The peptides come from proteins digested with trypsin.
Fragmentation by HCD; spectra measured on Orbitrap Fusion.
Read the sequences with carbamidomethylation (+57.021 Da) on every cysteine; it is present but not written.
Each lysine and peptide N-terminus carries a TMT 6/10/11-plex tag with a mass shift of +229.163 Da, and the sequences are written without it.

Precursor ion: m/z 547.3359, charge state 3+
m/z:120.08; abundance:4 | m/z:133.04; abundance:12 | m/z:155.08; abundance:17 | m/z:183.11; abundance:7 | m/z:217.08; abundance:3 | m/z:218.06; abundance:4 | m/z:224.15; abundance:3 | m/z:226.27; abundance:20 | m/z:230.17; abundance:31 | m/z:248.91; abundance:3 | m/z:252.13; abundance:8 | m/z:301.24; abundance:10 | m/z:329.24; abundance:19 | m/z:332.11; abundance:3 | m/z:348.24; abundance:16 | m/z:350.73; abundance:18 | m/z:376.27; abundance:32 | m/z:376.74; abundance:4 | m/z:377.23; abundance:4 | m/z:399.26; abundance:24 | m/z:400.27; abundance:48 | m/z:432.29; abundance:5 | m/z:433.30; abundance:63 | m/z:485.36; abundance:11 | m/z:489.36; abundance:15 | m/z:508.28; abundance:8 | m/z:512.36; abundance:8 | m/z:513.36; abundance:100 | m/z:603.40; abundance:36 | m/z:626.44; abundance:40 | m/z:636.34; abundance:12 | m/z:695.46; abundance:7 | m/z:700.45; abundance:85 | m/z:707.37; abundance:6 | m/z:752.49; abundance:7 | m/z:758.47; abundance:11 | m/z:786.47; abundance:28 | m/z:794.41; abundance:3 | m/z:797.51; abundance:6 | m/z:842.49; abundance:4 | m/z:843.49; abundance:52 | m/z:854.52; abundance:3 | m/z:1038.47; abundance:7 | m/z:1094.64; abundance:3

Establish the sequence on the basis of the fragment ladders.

The neutral mass calculated from the precursor m/z 547.3359 and charge 3+ is 1638.986 Da.

The y series is read from the C-terminus and starts from water plus a proton (19.018):
y1 376.27: +357.25 = K(+229.16)
y2 433.30: +57.03 = G
y4 603.40: +170.10 = a mass that would fit A + V, or G + L/I
y5 700.45: +97.05 = P
y6 797.51: +97.06 = P
y7 854.52: +57.01 = G
From the last y ion up to MH+: 785.47 = a gap that this step does not resolve

b ions, from the N-terminus, starting at a proton (1.007):
b1 329.24: +328.23 = V with the terminal +229.16
b2 400.27: +71.03 = A
b3 513.36: +113.09 = L/I
b4 626.44: +113.08 = L/I
b5 786.47: +160.03 = C(+57.02)
b6 843.49: +57.02 = G

Reading, N- to C-terminus: VALLCGPP[gap 170.10]GK (unresolved stretches are given as masses). Each L may be isoleucine.

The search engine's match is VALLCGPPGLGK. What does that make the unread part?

- GL: calculated 170.106, observed 170.10
Peptide mass: 1638.990 Da (calculated).

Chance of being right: 0.99
What each peak is: C(cam) immonium 133.04, int GP 155.08, int CG 218.06, tag ion 230.17, int GPP 252.13, a1 301.24, b1 329.24, y5(2+) 350.73, y1 376.27, y6(2+) 399.26, b2 400.27, y2 433.30, a3 485.36, b3 513.36, y4 603.40, b4 626.44, y5 700.45, a5 758.47, b5 786.47, y6 797.51, b6 843.49, y7 854.52